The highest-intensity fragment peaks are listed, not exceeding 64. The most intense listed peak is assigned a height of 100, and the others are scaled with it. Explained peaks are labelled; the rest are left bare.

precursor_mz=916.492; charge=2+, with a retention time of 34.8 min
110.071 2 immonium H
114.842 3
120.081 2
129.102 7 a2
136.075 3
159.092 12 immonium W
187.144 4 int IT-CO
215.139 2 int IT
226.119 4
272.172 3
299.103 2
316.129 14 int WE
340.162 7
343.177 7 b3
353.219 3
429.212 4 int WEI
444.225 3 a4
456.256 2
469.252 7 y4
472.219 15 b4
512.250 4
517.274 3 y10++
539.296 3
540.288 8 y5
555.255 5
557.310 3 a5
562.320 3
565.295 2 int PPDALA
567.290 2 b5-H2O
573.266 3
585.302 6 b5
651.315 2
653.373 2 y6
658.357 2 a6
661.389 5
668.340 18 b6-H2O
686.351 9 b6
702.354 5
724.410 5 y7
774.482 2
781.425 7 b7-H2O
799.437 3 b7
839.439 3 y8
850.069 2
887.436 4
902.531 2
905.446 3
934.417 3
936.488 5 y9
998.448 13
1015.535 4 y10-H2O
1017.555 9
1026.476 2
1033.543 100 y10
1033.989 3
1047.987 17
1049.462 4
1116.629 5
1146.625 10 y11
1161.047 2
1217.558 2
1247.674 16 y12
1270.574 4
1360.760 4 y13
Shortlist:
  GVWEITLPPDALAHGQK, 0.99
Modifications: none | Molecular formula: C84H130N22O24 | Theoretical neutral mass: 1830.9628 Da | Cleavages seen: 11 of 16 | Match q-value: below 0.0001 | Organism: Akkermansia muciniphila

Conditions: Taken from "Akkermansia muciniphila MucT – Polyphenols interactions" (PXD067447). Species sampled: Akkermansia muciniphila ATCC BAA-835. Sample conditions: strain: MucT (ATCC BAA-835); material: cells; medium: basal medium; treatment: vehicle control; time: 12 h. Digestion: trypsin. Acquisition: HCD on Orbitrap Exploris 480.